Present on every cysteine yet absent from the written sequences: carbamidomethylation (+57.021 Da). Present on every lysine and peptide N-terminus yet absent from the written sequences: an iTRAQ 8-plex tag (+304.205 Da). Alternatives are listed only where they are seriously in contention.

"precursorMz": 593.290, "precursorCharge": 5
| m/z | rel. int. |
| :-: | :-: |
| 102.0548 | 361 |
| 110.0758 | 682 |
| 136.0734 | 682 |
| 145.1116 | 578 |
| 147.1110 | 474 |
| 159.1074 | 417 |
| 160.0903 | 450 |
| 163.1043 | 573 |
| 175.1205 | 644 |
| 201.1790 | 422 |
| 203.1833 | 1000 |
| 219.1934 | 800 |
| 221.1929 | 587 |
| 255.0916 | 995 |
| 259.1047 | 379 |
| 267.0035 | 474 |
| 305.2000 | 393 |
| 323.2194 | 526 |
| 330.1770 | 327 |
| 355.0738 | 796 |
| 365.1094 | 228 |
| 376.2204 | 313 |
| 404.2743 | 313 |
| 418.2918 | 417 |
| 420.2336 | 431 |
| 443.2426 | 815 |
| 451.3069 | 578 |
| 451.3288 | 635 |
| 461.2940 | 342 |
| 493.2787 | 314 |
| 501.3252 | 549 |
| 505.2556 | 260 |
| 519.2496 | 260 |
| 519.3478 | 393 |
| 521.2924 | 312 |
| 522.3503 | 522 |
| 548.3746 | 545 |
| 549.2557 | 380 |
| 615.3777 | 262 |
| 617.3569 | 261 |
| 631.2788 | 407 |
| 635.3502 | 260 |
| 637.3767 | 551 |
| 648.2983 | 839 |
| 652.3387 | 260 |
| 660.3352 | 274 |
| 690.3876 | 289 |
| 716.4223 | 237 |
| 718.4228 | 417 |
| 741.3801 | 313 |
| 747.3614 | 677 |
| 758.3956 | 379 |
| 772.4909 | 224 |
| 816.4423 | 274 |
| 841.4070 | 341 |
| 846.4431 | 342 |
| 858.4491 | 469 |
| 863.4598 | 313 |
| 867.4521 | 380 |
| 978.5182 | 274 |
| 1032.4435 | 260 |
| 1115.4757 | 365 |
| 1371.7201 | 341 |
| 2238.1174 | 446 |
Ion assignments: y1 +R at 175.1205; y4 +NTE at 519.2496; y5 +E at 648.2983; y6 +V at 747.3614; y7 +V at 846.4431; b1 +L at 418.2918; b2 +T at 519.3478; b5^2 +HND at 443.2426; y5-NH3 at 631.2788; b2-H2O at 501.3252; b5-H2O at 867.4521; E immonium at 102.0548; Y immonium at 136.0734
Top hit: LTHNDVPEEDRYGNATVVENTER, probability 90%
Elemental formula: C117[13C]7H196N37[15N]O46
Monoisotopic mass: 2961.4371 Da
Intensity explained: 24%
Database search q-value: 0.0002
Precursor neutral mass: 2961.414 Da
Stretches of unproven order: H3-D5, V6-T16, N20-E22

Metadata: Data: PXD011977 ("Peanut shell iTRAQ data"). The material is from Arachis hypogaea. The sample: run type: fraction series; material: shell; extract: high-pH reversed-phase peptide fraction; itraq channels: mixed treatment conditions. Cleavage enzyme: trypsin. Recorded on TripleTOF 5600.